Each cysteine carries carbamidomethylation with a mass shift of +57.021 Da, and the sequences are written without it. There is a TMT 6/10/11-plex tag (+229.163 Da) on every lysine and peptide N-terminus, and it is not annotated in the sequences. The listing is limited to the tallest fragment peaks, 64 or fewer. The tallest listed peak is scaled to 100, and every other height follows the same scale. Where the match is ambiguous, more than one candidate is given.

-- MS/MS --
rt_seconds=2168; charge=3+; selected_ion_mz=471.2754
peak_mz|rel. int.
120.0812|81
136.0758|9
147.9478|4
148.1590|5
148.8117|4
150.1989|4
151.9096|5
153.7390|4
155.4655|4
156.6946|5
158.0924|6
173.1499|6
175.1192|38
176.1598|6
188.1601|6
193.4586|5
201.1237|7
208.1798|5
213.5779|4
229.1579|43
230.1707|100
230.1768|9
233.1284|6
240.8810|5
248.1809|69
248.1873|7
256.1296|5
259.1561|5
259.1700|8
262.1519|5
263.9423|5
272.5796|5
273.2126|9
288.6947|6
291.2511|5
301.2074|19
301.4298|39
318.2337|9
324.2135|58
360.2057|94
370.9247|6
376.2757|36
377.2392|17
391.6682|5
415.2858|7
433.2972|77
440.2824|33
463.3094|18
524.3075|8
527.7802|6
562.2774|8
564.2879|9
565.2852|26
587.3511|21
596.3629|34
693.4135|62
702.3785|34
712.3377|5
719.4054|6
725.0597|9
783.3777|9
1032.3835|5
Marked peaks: 120.08: F immonium, 136.08: Y immonium, 229.16: b2++, 230.17: intact tag, 273.21: a1, 301.21: b1, 360.21: b4++, 376.28: y1, 415.29: y2-H2O, 433.30: y2, 440.28: b2-NH3, 587.35: b3-NH3, 596.36: y3, 693.41: y4, 702.38: b4-NH3, 719.41: b4
Possible sequences:
* ARFDPYGK (99%)
Theoretical neutral mass: 1410.8025 Da | Precursor error: +1.3 ppm | Matched intensity: 57% | Backbone bonds with an ion: 6 of 7 | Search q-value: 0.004 | From protein: Cysteine-rich PDZ-binding protein (Cript, O70333) | Protein positions: 45-52 | Neutral mass: 1410.804 Da

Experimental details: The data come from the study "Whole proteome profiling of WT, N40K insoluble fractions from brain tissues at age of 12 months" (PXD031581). Sample: Mus musculus. Experimental condition: run type: fraction series; material: hippocampus; time: 12 months of age; extract: RIPA-insoluble fraction (8 M urea, 2% SDS); tmt mix: wild type and N40K transgenic; fraction: 15. The protein sample was treated with trypsin for digestion. Instrument: Q Exactive HF; fragmentation: HCD.